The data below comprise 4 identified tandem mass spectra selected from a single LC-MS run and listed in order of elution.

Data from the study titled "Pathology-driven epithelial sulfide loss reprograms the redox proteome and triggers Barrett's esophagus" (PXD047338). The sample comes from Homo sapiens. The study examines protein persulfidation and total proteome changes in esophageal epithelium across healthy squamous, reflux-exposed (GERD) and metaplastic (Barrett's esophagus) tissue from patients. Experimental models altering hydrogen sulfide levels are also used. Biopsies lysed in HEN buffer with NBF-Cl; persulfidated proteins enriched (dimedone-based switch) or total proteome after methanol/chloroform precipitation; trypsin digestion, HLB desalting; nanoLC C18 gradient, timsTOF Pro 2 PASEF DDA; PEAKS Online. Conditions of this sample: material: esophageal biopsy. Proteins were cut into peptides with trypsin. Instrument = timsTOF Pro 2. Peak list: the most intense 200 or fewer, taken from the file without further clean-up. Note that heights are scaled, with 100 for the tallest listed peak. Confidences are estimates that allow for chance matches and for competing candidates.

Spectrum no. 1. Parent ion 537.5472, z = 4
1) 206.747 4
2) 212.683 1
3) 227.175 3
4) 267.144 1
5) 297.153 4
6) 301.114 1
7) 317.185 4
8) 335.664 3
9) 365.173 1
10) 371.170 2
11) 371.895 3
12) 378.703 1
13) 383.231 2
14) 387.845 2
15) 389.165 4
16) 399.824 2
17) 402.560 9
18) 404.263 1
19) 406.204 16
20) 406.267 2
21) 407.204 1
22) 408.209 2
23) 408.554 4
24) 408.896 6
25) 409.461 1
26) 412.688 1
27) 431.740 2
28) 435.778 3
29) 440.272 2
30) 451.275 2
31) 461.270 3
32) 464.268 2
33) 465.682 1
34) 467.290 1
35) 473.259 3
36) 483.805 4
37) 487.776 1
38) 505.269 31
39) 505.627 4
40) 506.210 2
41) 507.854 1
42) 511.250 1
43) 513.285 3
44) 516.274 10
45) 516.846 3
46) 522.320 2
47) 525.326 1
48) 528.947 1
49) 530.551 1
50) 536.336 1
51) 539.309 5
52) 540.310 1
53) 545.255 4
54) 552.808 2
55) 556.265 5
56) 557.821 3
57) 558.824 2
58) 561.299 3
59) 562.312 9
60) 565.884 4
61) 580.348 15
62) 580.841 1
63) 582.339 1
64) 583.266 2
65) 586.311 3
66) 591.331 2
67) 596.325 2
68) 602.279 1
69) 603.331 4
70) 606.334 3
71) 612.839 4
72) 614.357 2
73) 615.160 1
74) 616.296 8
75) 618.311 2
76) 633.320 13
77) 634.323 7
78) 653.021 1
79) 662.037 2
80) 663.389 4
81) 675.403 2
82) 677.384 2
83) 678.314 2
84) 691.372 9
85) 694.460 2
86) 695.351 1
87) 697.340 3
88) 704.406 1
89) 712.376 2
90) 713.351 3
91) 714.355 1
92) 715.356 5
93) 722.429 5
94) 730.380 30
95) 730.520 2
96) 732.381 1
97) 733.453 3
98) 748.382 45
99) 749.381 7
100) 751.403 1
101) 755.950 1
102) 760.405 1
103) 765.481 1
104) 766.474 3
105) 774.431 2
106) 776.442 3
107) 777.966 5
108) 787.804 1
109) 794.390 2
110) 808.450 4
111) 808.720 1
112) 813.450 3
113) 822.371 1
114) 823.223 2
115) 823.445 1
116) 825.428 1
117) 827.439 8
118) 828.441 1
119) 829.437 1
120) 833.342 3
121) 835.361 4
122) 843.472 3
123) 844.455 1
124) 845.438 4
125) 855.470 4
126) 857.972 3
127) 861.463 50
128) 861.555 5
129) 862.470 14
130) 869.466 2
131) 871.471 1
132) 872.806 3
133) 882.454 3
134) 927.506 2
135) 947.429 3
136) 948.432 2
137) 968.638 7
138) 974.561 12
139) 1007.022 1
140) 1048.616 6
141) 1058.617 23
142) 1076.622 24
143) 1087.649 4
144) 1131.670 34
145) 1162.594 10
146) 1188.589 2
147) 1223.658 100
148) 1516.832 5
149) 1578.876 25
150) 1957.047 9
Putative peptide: TKRPAPARPTM[+15.9949]PPPQVSGSR
P(correct): 0.90
Modifications: oxidation on M11 | Molecular formula: C91H155N31O27S | From protein: SH3 domain-binding protein 1 (SH3BP1, Q9Y3L3) | Residues: 565-584 | Observed mass: 2146.160 Da | Stretches of unproven order: T1-A7, R8-T10, S17-R20
Fragment ions: y4 = 406.204 | y5 = 505.269 | y6 = 633.320 | y7 = 730.380 | y8 = 827.439 | b7 = 722.429 | b10 = 1076.622 | b11 = 1223.658 | b11 3+ = 408.554 | b13 3+ = 473.259 | b16 2+ = 871.471 | y6-NH3 = 616.296 | y7-H2O = 712.376 | y7-NH3 = 713.351 | b7-H2O = 704.406 | b10-H2O = 1058.617 | b11-H2O 2+ = 603.331 | b15-CH4SO = 1578.876 | internal PQVSGS = 556.265 | y4 isotope = 407.204 | y6 isotope = 634.323 | y7-NH3 isotope = 714.355 | y8 isotope = 828.441
Likely co-fragmented peptide: VLLGETGKEK [z=2] - y4 = 461.270 | y5 = 562.312 | y7 = 748.382 | y8 = 861.463 | b9 = 927.506

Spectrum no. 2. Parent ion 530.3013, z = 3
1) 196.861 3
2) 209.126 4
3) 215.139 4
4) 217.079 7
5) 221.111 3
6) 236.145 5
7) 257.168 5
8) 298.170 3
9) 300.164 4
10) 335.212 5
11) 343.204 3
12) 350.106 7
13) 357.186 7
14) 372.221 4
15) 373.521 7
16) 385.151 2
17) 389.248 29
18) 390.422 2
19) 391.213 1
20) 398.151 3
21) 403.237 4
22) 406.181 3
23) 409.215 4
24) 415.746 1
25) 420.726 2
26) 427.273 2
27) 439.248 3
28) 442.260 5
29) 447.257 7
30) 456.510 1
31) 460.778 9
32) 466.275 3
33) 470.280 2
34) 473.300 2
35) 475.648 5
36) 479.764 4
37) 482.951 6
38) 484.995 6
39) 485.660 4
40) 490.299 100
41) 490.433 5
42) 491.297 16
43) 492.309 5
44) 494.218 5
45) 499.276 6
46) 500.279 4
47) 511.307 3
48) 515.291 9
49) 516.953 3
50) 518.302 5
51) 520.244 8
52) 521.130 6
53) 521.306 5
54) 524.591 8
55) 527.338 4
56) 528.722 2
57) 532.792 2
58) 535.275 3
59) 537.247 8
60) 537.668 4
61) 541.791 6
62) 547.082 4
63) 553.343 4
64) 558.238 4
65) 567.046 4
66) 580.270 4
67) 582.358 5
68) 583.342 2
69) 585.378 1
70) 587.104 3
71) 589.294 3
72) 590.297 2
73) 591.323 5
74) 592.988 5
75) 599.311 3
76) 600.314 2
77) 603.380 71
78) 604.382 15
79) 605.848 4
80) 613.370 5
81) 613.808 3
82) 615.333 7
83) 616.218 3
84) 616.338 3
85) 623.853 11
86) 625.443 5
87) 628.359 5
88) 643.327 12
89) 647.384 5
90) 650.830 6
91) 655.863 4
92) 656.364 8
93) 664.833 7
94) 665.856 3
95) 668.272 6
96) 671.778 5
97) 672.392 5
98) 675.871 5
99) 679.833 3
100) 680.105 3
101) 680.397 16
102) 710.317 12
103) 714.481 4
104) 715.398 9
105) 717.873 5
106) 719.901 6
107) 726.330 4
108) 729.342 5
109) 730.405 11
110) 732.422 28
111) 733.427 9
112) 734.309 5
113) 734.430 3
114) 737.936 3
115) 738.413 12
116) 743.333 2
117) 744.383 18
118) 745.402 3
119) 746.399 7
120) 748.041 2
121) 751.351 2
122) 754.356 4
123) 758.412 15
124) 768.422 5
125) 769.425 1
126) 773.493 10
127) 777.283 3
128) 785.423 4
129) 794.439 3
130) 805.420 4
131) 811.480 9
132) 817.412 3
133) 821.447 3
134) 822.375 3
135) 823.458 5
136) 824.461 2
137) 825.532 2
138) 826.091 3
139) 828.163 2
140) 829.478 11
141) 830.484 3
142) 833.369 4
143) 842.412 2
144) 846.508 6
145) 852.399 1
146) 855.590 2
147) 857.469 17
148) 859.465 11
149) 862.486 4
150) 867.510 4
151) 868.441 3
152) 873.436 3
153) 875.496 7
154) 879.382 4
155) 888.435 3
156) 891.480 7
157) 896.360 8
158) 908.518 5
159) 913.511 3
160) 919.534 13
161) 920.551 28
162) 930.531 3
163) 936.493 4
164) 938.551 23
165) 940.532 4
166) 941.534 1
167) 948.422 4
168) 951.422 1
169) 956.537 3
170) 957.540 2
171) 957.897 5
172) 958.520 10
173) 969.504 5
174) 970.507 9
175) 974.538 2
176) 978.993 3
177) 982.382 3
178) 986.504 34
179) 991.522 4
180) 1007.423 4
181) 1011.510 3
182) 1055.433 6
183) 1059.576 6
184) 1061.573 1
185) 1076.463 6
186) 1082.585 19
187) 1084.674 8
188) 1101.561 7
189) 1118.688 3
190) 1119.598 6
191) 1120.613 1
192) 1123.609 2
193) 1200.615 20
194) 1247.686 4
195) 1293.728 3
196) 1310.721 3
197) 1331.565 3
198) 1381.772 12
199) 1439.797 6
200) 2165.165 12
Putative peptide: TQLKGSELEITLTR
P(correct): 0.99
Modifications: none | Molecular formula: C68H121N19O24 | From protein: Isoleucine--tRNA ligase, cytoplasmic (IARS1, P41252) | Residues: 1058-1071 | Observed mass: 1587.882 Da | Stretches of unproven order: T1-Q2, L12-R14
Fragment ions: y3 = 389.248 | y4 = 490.299 | y5 = 603.380 | y6 = 732.422 | y8 = 974.538 | y9 = 1061.573 | y11 2+ = 623.853 | y12 2+ = 680.397 | b4 2+ = 236.145 | b7 = 744.383 | b8 = 857.469 | b9 = 986.504 | y3-NH3 = 372.221 | y5-H2O = 585.378 | y6-NH3 = 715.398 | y8-H2O = 956.537 | y10-NH3 = 1101.561 | y11-NH3 2+ = 615.333 | b8-NH3 2+ = 420.726 | b10-NH3 = 1082.585 | b10-NH3 2+ = 541.791 | a8 = 829.478 | a9 = 958.520 | y5 isotope = 604.382 | y6 isotope = 733.427 | y6 2nd isotope = 734.430 | a8 isotope = 830.484 | y8-H2O isotope = 957.540

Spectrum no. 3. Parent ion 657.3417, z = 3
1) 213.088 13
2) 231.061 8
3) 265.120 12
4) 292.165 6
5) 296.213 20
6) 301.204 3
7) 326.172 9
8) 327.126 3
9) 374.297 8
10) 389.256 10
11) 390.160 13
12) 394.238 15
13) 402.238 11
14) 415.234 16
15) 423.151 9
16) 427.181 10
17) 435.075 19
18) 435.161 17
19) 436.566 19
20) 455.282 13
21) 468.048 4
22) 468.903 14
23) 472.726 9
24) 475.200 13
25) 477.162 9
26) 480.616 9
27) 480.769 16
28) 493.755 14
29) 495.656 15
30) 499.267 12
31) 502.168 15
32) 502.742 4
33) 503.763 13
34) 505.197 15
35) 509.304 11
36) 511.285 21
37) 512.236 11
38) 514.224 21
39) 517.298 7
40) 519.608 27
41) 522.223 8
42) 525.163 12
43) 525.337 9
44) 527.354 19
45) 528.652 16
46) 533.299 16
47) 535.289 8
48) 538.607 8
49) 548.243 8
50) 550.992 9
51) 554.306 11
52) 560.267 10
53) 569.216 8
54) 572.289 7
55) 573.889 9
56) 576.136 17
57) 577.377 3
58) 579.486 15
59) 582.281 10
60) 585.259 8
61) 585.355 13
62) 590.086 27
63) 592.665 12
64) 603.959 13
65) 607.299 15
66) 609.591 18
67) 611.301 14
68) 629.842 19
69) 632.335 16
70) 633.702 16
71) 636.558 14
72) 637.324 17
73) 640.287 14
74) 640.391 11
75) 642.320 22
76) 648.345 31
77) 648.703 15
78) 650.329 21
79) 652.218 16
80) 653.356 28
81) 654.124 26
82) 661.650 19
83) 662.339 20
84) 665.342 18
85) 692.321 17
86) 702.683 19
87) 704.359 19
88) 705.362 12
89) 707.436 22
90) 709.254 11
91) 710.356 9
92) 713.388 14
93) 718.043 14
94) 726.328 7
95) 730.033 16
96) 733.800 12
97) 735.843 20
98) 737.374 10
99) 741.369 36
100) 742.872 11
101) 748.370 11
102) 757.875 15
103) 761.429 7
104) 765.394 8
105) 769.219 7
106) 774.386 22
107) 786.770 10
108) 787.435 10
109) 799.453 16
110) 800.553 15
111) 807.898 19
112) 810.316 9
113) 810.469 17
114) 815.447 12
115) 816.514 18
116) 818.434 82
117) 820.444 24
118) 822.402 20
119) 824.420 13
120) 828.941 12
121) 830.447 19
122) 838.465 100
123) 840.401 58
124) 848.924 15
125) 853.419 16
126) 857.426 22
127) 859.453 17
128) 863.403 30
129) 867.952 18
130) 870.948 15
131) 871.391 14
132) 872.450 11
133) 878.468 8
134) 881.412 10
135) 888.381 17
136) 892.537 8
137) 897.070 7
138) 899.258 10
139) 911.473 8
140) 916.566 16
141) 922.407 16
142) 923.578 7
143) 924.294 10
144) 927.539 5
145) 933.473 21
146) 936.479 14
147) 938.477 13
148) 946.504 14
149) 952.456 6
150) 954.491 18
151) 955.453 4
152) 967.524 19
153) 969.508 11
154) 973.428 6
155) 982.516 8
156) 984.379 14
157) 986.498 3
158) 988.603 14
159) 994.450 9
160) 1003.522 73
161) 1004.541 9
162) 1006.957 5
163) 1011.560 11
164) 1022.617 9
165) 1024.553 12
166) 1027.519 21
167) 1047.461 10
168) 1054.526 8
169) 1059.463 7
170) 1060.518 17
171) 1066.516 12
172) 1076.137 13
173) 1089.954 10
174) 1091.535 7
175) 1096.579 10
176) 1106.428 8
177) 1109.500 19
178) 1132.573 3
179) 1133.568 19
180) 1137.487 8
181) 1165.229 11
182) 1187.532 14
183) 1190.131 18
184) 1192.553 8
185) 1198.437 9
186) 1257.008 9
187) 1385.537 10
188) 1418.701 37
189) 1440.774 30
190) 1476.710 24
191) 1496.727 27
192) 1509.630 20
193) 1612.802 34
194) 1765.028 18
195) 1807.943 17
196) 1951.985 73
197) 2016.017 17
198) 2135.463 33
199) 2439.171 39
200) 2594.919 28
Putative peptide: VDIKAPDVEGQGLDWSLK
P(correct): 0.90
Modifications: none | Molecular formula: C88H140N22O29 | From protein: Neuroblast differentiation-associated protein AHNAK (AHNAK, Q09666) | Residues: 1108-1125 | Observed mass: 1969.003 Da | Stretches of unproven order: V1-D2, I3-K4, A5-V8, W15-K18
Fragment ions: y4 = 533.299 | y5 = 648.345 | y6 = 761.429 | y7 = 818.434 | y8 = 946.504 | y9 = 1003.522 | y10 = 1132.573 | y14 2+ = 757.875 | y16 2+ = 878.468 | b8 = 838.465 | b9 = 967.524 | y9-NH3 = 986.498 | y9-NH3 2+ = 493.755 | y14-H2O = 1496.727 | b5-H2O = 509.304 | b8-H2O = 820.444 | b10-H2O 2+ = 503.763 | b14-H2O 2+ = 710.356 | a8 = 810.469

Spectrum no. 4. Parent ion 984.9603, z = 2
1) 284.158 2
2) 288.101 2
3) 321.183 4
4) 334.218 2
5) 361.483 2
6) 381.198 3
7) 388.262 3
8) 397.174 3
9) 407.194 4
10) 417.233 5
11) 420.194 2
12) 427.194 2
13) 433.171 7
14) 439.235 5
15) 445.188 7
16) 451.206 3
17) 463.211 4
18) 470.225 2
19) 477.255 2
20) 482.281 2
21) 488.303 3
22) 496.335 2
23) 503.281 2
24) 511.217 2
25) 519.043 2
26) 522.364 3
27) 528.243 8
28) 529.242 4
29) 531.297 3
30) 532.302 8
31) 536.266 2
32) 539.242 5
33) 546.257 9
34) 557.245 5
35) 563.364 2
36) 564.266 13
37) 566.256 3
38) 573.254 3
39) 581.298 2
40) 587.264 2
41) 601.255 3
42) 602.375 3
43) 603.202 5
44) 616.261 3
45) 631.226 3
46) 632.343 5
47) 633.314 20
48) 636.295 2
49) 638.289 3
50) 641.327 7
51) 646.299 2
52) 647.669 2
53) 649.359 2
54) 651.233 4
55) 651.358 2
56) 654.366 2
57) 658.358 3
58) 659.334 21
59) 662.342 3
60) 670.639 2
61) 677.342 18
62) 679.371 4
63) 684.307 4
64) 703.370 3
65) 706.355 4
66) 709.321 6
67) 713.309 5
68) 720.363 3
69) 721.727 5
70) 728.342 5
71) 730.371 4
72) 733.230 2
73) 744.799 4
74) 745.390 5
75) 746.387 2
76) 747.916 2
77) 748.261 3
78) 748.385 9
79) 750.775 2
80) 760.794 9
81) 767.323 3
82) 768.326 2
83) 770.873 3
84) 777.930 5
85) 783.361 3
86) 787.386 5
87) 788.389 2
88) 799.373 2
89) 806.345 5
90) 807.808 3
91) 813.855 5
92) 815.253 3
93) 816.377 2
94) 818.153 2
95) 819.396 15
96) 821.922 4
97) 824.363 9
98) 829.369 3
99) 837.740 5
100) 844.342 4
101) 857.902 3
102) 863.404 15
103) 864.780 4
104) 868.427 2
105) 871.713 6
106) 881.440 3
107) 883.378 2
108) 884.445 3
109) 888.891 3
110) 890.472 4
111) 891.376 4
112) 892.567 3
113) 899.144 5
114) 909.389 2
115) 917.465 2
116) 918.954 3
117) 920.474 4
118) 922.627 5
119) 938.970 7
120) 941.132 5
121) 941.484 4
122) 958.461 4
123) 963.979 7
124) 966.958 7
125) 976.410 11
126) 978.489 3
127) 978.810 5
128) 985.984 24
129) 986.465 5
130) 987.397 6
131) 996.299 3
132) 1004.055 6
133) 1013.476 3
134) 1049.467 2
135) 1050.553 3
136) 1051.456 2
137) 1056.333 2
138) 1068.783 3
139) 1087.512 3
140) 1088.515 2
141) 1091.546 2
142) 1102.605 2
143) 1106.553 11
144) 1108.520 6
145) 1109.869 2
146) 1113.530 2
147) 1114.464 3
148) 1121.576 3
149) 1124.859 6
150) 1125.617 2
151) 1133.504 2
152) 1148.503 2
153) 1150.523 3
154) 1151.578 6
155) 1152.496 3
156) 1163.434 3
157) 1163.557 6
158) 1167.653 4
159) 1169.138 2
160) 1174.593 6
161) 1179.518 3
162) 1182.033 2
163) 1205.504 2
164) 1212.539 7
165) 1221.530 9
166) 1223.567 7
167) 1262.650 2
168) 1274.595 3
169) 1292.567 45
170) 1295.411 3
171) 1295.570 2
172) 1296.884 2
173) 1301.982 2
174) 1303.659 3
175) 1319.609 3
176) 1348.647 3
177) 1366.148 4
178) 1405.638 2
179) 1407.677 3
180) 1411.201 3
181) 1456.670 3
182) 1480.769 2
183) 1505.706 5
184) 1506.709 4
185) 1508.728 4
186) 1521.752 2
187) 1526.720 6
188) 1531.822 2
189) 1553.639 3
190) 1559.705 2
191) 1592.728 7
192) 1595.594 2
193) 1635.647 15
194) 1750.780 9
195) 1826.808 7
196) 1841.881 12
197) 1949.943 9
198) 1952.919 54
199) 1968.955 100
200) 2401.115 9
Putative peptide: LFDSTIADEGTWTLEDR
P(correct): 0.90
Modifications: none | Molecular formula: C86H129N21O32 | From protein: NudC domain-containing protein 2 (NUDCD2, Q8WVJ2) | Residues: 66-82 | Observed mass: 1967.906 Da | Stretches of unproven order: L1-S4, E9-G10, T13-R17
Fragment ions: y5 = 633.314 | y6 = 819.396 | y10 = 1221.530 | y11 = 1292.567 | y12 = 1405.638 | b4 = 463.211 | b5 = 564.266 | b6 = 677.342 | b7 = 748.385 | b8 = 863.404 | b10 = 1049.467 | b11 = 1150.523 | b5-H2O = 546.257 | b6-H2O = 659.334 | b7-H2O = 730.371 | a5 = 536.266